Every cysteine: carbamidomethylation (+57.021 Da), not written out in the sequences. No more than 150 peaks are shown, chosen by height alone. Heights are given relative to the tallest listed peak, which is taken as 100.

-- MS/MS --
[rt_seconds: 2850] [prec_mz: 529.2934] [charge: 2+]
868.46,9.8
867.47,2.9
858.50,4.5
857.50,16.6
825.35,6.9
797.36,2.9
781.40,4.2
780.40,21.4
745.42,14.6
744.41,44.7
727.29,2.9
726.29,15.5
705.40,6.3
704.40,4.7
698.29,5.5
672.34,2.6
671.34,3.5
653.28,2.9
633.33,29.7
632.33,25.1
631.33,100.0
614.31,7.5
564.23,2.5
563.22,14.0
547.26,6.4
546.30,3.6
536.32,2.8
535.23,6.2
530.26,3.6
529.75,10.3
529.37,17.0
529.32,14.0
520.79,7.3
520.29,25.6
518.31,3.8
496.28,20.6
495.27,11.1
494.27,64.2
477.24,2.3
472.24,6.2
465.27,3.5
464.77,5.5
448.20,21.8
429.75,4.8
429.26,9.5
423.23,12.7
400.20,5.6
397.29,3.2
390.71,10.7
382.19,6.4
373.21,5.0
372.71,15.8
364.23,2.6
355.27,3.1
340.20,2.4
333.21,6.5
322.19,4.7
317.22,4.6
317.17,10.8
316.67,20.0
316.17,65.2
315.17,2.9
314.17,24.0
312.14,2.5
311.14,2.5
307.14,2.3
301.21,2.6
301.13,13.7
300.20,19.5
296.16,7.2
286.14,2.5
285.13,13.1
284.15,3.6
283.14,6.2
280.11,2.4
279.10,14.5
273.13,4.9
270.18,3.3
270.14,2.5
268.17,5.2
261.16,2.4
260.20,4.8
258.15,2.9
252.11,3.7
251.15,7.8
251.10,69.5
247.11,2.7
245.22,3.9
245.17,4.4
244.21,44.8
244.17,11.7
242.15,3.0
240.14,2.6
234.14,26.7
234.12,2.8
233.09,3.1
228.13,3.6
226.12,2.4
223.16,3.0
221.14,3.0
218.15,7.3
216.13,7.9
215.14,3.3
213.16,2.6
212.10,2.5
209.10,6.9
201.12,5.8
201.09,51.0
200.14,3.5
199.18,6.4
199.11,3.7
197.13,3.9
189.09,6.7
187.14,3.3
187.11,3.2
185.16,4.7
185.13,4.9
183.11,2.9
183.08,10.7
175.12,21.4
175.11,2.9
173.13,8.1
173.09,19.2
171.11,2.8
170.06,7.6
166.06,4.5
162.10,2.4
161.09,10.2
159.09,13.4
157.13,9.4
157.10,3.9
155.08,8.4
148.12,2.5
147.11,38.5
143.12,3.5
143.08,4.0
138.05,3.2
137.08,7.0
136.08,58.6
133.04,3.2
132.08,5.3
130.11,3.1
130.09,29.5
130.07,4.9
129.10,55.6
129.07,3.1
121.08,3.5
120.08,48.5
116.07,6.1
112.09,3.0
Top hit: EALLHATFR (confidence 0.99)
PTMs: none
Monoisotopic mass: 1056.5716 Da
Matched intensity: 41%
Species: Entamoeba histolytica
Annotation: immonium R-NH3 (112.09) | immonium F (120.08) | immonium F isotope (121.08) | a2+ (173.09) | y1+ (175.12) | b2-H2O+ (183.08) | b2+ (201.09) | b3-H2O+ (296.16) | b3+ (314.17) | b3+ isotope (315.17) | y5++ (316.17) | y5++ isotope (316.67) | y5++ 2nd isotope (317.17) | y2+ (322.19) | internal-LLH (364.23) | y6++ (372.71) | y6++ isotope (373.21) | y3+ (423.23) | y7++ (429.26) | y7++ isotope (429.75) | y8++ (464.77) | y8++ isotope (465.27) | y4-NH3+ (477.24) | y4+ (494.27) | y4+ isotope (495.27) | precursor-H2O++ (520.29) | precursor-H2O++ isotope (520.79) | b5-H2O+ (546.30) | y5-NH3+ (614.31) | y5+ (631.33) | y5+ isotope (632.33) | y6+ (744.41) | y6+ isotope (745.42) | y7+ (857.50) | y7+ isotope (858.50)
Another precursor seems to contribute: DYFHYVSK [z=2] - y1+ (147.11) | y2+ (234.14) | b2+ (279.10) | y3+ (333.21) | y4+ (496.28) | b4+ (563.22) | y5+ (633.33) | b5+ (726.29) | y6+ (780.40) | b6+ (825.35)

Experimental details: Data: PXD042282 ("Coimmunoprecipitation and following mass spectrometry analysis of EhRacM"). Source organism: Entamoeba histolytica HM-1:IMSS. Experimental condition: strain: HM-1:IMSS; material: trophozoites; genotype: HA-EhRacM overexpression; treatment: DSP crosslinking; medium: BIS medium; extract: anti-HA co-immunoprecipitation eluate. Cleavage enzyme: trypsin. The mass spectrometer was Orbitrap Fusion Lumos.